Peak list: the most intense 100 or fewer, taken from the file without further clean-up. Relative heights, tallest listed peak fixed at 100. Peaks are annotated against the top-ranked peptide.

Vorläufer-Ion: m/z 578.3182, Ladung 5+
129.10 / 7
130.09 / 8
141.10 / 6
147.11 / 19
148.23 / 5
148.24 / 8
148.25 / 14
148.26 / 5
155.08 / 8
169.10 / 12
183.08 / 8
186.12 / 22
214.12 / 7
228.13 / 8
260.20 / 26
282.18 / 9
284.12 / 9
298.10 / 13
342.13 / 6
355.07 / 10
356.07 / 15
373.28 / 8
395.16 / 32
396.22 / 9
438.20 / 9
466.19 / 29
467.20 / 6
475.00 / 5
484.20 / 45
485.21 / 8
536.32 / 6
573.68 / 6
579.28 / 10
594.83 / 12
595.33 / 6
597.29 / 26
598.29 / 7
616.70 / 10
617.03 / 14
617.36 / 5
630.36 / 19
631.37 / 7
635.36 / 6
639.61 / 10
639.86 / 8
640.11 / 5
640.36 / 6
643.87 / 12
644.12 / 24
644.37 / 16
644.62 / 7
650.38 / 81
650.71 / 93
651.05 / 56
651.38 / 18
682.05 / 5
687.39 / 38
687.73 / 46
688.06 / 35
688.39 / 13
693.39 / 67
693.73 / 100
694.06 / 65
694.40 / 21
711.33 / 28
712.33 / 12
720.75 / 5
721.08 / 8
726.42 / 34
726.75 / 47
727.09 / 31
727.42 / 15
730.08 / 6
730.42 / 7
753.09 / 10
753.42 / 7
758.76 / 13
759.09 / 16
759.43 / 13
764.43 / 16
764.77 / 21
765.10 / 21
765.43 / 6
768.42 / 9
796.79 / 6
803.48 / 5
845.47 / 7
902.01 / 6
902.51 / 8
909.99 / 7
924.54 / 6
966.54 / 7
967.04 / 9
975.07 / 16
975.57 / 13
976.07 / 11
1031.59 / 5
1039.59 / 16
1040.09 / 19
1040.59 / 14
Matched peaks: 147.11: y(1) +K, 260.20: y(2) +I, 373.28: y(3) +I, 630.36: y(5) +PC[Carbamidomethyl], 803.48: y(13)++, 573.68: y(14)+++ +I, 924.54: y(15)++ +E, 616.70: y(15)+++, 975.07: y(16)++ +T, 650.38: y(16)+++, 1039.59: y(17)++ +E, 693.39: y(17)+++, 726.42: y(18)+++ +V, 764.43: y(19)+++ +N, 484.20: b(5), 597.29: b(6) +L, 711.33: b(7) +N, 129.10: y(1)-H2O, 130.09: y(1)-NH3, 183.08: b(2)-H2O, 298.10: b(3)-H2O, 395.16: b(4)-H2O, 466.19: b(5)-H2O, 141.10: int. PA-CO, 169.10: int. PA, 186.12: int. NV-CO, 214.12: int. NV, 228.13: int. LN, 282.18: int. PAL, 284.12: int. ADP, 396.22: int. PALN, 467.20: b(5)-H2O isotope, 485.21: b(5) isotope, 598.29: b(6) isotope, 617.03: y(15)+++ isotope, 617.36: y(15)+++ 2nd isotope, 631.37: y(5) isotope, 650.71: y(16)+++ isotope, 651.05: y(16)+++ 2nd isotope, 651.38: y(16)+++ 3rd isotope, 693.73: y(17)+++ isotope, 694.06: y(17)+++ 2nd isotope, 694.40: y(17)+++ 3rd isotope, 712.33: b(7) isotope, 726.75: y(18)+++ isotope, 727.09: y(18)+++ 2nd isotope, 727.42: y(18)+++ 3rd isotope, 764.77: y(19)+++ isotope, 765.10: y(19)+++ 2nd isotope, 765.43: y(19)+++ 3rd isotope, 975.57: y(16)++ isotope, 976.07: y(16)++ 2nd isotope, 1040.09: y(17)++ isotope, 1040.59: y(17)++ 2nd isotope
Best match: EADPALNVETEIEILKKLNHPC[Carbamidomethyl]IIK - 99%
Calculated monoisotopic mass: 2886.5525 Da
Precursor mass error: +0.7 ppm
Intensity explained: 71%
Bond coverage: 12 of 24
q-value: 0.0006
Source protein: Serine/threonine-protein kinase Chk2 (CHEK2, O96017)
Measured neutral mass: 2886.555 Da
Order not shown by the fragments: E1-A5, E13-H20, P21-C22

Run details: enzyme=trypsin. Instrument for these spectra: Orbitrap Eclipse.